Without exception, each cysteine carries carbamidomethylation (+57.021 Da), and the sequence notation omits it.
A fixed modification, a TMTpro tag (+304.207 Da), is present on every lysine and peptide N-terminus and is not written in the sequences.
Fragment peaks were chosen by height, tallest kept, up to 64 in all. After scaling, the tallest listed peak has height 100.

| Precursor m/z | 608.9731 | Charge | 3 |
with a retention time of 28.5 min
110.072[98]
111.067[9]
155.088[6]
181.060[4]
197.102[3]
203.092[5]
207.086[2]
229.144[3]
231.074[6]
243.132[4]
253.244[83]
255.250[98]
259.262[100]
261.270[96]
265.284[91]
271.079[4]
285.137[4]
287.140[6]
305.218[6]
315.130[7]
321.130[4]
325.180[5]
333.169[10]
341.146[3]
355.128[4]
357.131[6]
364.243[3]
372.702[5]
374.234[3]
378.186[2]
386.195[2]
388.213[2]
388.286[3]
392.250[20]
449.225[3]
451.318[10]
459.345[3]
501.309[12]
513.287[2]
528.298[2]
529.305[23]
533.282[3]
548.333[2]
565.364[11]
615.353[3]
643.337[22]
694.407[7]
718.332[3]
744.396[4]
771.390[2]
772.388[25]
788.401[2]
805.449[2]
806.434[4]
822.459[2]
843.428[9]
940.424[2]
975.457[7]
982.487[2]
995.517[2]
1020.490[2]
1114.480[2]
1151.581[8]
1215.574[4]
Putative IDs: {"SHNEACQENK": 0.99}
PTMs: only the fixed ones | Calculated mass: 1823.9081 Da | Backbone bonds with an ion: 9 of 9 | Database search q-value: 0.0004 | Order taken from the database: none
Peak assignments: immonium H 110.07, internal NEA 315.13, b4-NH3²⁺ 378.19, b1 392.25, y1 451.32, a2 501.31, b2 529.31, y2-NH3 548.33, y2 565.36, a3 615.35, b3 643.34, y3 694.41, a4 744.40, b4 772.39, y4-NH3 805.45, y4 822.46, b5 843.43, y5 982.49, b7-NH3 1114.48

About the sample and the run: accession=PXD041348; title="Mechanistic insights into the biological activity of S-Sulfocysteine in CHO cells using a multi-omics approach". Origin (species): Cricetulus griseus. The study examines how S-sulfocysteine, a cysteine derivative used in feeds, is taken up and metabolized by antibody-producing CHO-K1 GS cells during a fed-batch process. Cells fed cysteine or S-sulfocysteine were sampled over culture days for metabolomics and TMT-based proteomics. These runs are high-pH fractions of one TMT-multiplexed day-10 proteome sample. Experimental condition: run type: fraction series; strain: CHO-K1 GS; material: cells; extract: tryptic peptides, high pH reversed-phase fraction; fraction: fraction 1. Protein cleavage by trypsin. The data come from timsTOF Pro.